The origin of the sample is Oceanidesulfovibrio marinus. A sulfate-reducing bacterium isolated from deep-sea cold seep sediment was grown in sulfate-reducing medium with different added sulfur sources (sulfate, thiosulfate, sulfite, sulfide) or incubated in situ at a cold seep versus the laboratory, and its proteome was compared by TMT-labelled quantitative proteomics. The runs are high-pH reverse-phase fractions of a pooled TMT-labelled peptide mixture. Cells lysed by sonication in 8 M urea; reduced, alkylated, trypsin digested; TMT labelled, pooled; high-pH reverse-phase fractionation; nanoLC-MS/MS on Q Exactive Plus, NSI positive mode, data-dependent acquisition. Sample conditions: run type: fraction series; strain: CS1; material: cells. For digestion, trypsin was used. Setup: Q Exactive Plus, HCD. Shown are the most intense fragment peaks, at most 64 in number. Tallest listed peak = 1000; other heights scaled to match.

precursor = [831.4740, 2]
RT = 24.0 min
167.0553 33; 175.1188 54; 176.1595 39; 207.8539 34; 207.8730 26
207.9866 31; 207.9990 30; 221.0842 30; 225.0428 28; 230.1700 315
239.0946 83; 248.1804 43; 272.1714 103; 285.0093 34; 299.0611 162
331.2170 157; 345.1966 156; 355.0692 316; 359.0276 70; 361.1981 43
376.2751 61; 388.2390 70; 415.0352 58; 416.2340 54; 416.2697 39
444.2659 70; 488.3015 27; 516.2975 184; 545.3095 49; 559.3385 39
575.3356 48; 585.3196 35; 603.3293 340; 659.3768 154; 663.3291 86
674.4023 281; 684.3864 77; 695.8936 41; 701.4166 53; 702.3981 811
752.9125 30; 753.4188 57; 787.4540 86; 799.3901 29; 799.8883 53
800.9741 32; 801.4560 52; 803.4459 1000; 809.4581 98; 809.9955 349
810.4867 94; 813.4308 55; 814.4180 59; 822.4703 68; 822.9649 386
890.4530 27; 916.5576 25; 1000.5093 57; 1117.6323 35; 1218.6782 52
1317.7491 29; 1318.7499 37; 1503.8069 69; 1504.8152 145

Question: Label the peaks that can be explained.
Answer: 175.1188 -> y1 +R, 272.1714 -> y2 +P, 916.5576 -> y5 +WTK[+229.1629], 1117.6323 -> y7 +SN, 1218.6782 -> y8 +T, 1317.7491 -> y9 +V, 659.3768 -> y9++, 345.1966 -> b1 +[+229.1629]-D, 444.2659 -> b2 +V, 545.3095 -> b3 +T, 695.8936 -> b8++, 416.2697 -> a2, 822.4703 -> p-H2O++, 822.9649 -> p-NH3++, 230.1700 -> cleaved tag, 1318.7499 -> y9 iso1

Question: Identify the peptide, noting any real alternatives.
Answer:
1. [+229.1629]-DVTSNWTK[+229.1629]PR [99%]

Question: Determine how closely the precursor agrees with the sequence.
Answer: The error is +1.9 ppm relative to the theoretical m/z of 831.4724.

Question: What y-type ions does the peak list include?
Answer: y1, y2, y5, y7, y8 and y9.